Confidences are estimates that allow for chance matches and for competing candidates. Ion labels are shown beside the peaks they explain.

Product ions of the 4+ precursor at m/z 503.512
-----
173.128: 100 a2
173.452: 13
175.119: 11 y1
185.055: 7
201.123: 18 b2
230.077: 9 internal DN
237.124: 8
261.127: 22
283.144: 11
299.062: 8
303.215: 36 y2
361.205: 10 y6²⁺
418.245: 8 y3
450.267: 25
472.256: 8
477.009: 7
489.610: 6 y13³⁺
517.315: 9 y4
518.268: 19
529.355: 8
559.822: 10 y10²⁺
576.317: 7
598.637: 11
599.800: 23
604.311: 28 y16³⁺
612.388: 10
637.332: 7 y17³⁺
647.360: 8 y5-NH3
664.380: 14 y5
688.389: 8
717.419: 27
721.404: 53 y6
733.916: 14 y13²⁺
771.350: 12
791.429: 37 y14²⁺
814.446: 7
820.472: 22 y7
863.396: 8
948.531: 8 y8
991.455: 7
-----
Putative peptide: TVDNDGYKAVQVGFVDKR
Match probability: 99%
Mods: none
Elemental formula: C88H139N25O29
Calculated mass: 2010.0171 Da
Intensity explained: 62%
Protein's organism: [Clostridium] asparagiforme
Observed mass: 2010.019 Da
Order not fixed by the main ion series: D3-N4, G6-K8, A9-V10

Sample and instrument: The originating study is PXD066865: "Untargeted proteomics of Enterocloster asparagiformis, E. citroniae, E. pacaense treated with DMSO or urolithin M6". Recorded for this sample: material: cell lysate; treatment: vehicle (DMSO); time: 4 h. enzyme=trypsin. Measured on Orbitrap Fusion.